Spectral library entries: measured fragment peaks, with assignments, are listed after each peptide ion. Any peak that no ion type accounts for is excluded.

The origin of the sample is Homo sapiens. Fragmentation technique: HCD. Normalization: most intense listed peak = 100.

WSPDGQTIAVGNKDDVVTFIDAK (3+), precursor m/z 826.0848
218.149 60 y2
246.123 35 a2
270.108 15 int(PDG)
274.118 53 b2
287.134 15 int(GQT)
333.176 41 y3
398.165 34 int(PDGQ)
446.260 22 y4
593.325 26 y5
694.376 51 y6
711.367 19 y13++
735.043 93 y21+++
793.445 37 y7
796.415 27 y15++
852.965 25 y16++
892.504 16 y8
903.489 21 y17++
996.022 42 y19++
1007.533 20 y9
1053.537 28 y20++
1093.559 21 y21-NH3++
1102.061 100 y21++
1122.564 32 y10
1421.720 36 y13
1591.841 20 y15
P(correct): 99%

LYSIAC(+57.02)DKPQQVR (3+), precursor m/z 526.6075
133.043 5 immonium C(cam)
136.076 100 immonium Y
158.092 4 y1-NH3
173.128 34 int(SI-CO)
175.119 21 y1
200.139 9 int(QV-CO)
201.123 18 int(SI)
226.119 7 int(PQ)
228.135 4 int(QV)
232.075 4 int(AC(+57.02))
244.129 6 int(DK)
249.159 53 a2
251.102 5 int(YS)
272.159 5 int(SIA)
274.187 5 y2
276.064 4 int(C(+57.02)D)
277.154 15 b2
346.176 10 b3-H2O
347.101 7 int(AC(+57.02)D)
364.188 5 b3
378.229 6 y6++
404.157 5 int(C(+57.02)DK)
515.758 19 y8++
551.277 48 y9++
607.819 11 y10++
627.356 64 y5
651.334 62 y11++
723.858 5 y12-H2O++
732.871 19 y12++
755.450 20 y6
870.477 19 y7
1030.505 16 y8
1101.546 23 y9
P(correct): 99%

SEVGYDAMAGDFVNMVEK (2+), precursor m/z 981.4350
136.075 20 immonium Y
147.112 7 y1
189.086 26 a2
193.096 8 int(GY-CO)
217.081 72 b2
221.091 6 int(GY)
246.089 3 int(NM)
258.143 13 y2-H2O
276.154 16 y2
279.096 9 int(YD)
298.138 6 b3-H2O
316.149 14 b3
336.117 19 int(GYD)
350.132 7 int(YDA)
355.160 13 b4-H2O
373.171 21 b4
375.222 19 y3
407.153 9 int(GYDA)
435.186 24 int(VGYD)
508.242 11 a5
518.223 11 b5-H2O
536.231 8 b5
603.273 3 y5-NH3
620.308 36 y5
633.246 16 b6-H2O
704.285 16 b7-H2O
719.379 16 y6
722.295 10 b7
835.331 3 b8-H2O
873.388 3 y16++
1038.488 84 y9
1109.525 100 y10
1240.564 55 y11
1311.597 39 y12
1426.629 54 y13
1589.675 13 y14
1646.708 22 y15
P(correct): 99%